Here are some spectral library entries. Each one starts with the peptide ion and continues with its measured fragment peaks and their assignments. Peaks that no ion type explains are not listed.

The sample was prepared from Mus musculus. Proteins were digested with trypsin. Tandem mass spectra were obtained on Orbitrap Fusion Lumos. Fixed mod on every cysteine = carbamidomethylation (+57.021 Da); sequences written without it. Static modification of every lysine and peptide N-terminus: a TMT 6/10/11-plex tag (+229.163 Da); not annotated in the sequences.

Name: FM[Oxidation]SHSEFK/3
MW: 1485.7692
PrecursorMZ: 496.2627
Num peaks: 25
110.071 86 imm H
120.081 6 imm F
189.086 7 SE-28 internal
217.081 6 SE internal
230.170 100 cleaved tag
349.243 64 a1
374.685 7 b4^2
376.275 75 y1
409.195 8 b5-18^2
418.201 11 b5^2
429.737 10 y5-18^2
438.742 6 y5^2
460.275 29 b2-64
523.343 94 y2
524.273 27 b2
547.307 74 b3-64
583.309 13 a3
593.296 7 b3-18
611.305 27 b3
634.375 12 y3-18
652.386 46 y3
684.366 13 b4-64
721.406 12 y4-18
739.417 86 y4
771.397 21 b5-64
Conf.: 0.98

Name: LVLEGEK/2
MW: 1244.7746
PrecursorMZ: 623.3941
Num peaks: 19
230.170 100 cleaved tag
315.259 26 a1
343.254 56 b1
376.276 29 y1
414.328 8 a2
442.322 45 b2
505.318 4 y2
555.407 18 b3
562.339 44 y3
614.388 6 precursor-18^2
656.456 6 a4
673.373 3 y4-18
684.448 26 b4
691.382 26 y4
741.471 7 b5
804.467 36 y5
842.519 6 a6
870.513 9 b6
903.535 32 y6
Conf.: 0.99